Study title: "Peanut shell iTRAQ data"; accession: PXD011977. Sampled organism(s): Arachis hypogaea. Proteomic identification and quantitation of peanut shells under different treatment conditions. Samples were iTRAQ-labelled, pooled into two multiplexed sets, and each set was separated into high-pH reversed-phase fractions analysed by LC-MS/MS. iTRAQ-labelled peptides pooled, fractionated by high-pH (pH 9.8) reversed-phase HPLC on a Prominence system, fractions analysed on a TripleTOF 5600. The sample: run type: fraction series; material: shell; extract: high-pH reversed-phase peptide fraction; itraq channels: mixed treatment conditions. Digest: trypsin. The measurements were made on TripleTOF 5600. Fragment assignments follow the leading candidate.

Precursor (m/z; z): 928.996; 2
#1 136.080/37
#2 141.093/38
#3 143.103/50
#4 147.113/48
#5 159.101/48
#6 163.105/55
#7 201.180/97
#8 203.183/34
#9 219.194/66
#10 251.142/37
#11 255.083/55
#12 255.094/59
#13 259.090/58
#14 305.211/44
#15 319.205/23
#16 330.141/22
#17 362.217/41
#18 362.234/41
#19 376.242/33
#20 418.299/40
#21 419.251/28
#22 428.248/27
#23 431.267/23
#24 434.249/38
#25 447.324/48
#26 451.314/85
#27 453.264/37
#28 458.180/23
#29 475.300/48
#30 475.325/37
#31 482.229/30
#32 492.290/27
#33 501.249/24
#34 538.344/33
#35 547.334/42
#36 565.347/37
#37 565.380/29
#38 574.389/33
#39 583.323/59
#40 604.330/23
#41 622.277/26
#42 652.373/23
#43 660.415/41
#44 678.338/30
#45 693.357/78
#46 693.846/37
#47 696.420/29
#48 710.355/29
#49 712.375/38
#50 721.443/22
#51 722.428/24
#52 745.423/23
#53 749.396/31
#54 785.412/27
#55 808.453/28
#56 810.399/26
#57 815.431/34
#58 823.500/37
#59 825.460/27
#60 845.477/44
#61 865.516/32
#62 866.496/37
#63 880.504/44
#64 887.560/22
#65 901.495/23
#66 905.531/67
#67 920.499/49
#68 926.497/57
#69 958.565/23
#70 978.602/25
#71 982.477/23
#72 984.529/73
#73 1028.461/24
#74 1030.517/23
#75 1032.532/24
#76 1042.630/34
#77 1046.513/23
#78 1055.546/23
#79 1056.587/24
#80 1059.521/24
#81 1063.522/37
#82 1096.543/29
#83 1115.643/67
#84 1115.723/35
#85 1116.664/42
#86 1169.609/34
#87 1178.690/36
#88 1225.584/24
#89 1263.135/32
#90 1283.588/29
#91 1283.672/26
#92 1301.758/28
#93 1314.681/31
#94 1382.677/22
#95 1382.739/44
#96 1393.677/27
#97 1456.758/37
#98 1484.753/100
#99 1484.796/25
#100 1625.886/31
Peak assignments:
- y4, 492.290
- y6 +GY, 712.375
- y7 +L, 825.460
- y8 +T, 926.497
- y9 +E, 1055.546
- y10 +N, 1169.609
- y11 +N, 1283.672
- y12 +V, 1382.677
- b1 +(itraq8)-G, 362.234
- b2 +I, 475.325
- b3 +V, 574.389
- b7, 1032.532
- b12, 1625.886
- y7-17, 808.453
- a2, 447.324
- precursor-17^2+, 920.499
- cleaved tag, 305.211
Possible peptides:
* (itraq8)-GIVNNETLGYFIGR (good, 90%)
Calculated mass: 1856.0099 Da | Share of listed intensity explained: 16% | Bond coverage: 10 of 13 | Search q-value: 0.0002 | Observed mass: 1855.977 Da